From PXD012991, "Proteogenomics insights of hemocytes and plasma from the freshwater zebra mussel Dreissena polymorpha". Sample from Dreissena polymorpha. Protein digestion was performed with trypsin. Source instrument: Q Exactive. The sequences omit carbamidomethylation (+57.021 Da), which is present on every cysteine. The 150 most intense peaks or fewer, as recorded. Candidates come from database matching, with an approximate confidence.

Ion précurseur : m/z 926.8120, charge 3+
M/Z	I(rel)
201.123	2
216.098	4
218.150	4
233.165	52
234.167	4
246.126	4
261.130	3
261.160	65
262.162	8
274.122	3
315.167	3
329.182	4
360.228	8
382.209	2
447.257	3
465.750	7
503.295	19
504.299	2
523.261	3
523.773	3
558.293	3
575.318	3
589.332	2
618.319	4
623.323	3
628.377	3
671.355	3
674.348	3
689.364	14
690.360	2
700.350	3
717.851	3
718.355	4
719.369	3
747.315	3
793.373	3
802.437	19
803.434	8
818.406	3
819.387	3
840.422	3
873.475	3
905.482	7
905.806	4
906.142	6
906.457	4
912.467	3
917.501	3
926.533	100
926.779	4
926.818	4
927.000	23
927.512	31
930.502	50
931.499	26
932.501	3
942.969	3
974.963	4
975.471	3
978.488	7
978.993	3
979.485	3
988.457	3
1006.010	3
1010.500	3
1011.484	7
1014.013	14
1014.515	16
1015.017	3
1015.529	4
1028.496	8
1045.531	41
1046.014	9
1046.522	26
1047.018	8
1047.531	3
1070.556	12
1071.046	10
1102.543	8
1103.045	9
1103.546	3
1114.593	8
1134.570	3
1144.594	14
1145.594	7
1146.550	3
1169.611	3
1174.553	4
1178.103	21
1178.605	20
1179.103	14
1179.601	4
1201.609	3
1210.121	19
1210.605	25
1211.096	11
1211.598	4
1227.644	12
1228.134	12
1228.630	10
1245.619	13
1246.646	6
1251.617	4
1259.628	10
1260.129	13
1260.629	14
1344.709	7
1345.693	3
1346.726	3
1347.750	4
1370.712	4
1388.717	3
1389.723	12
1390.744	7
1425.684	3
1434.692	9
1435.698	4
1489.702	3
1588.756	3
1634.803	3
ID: FLVSQLAAGRM[Oxidation]EDVTVDGALADREAK 0.99
Mods: oxidation on M11 | Mass error: +4.5 ppm | Matched intensity: 55% | Protein: Annexin (DPMN_055249, A0A9D4HQH4) | Location: 152-177 | Order taken from the database: F1-L2, G9-M11, E12-D13, R23-E24, A25-K26
Explained peaks: 261.160 (b2), 233.165 (a2), 930.502 (y9), 1045.531 (y10), 931.499 (y9+i), 503.295 (y4), 802.437 (y7), 1210.121 (y23^2), 1014.515 (y20-CH4SO^2+i), 1260.629 (y24^2+2i), 689.364 (y6), 1014.013 (y20-CH4SO^2), 1144.594 (y11), 1260.129 (y24^2+i), 1245.619 (y12), 1227.644 (y12-H2O), 1070.556 (y21-CH4SO^2), 1259.628 (y24^2), 1103.045 (y21^2+i), 1434.692 (b13), 1046.014 (y20^2), 262.162 (b2+i), 803.434 (y7+i), 360.228 (b3), 1028.496 (y10-NH3), 1102.543 (y21^2), 1344.709 (y13), 1145.594 (y11+i), 465.750 (y9^2), 978.488 (y19-CH4SO^2), 216.098 (int(SQ)), 234.167 (a2+i), 1435.698 (b13+i), 218.150 (y2), 329.182 (y3-H2O), 618.319 (y5), 718.355 (b13^2+i), 974.963 (y18^2), 932.501 (y9+2i), 975.471 (y18^2+i), 978.993 (y19-CH4SO^2+i), 1588.756 (y15), 1010.500 (y19^2), 1103.546 (y21^2+2i), 523.261 (y10^2), 1634.803 (b15), 623.323 (y12^2), 1015.017 (y20-CH4SO^2+2i), 447.257 (b4), 315.167 (int(VSQ)), 671.355 (y6-H2O), 575.318 (b5), 942.969 (y18-CH4SO^2), 558.293 (b5-NH3), 873.475 (y8), 717.851 (b13^2), 504.299 (y4+i), 201.123 (y2-NH3)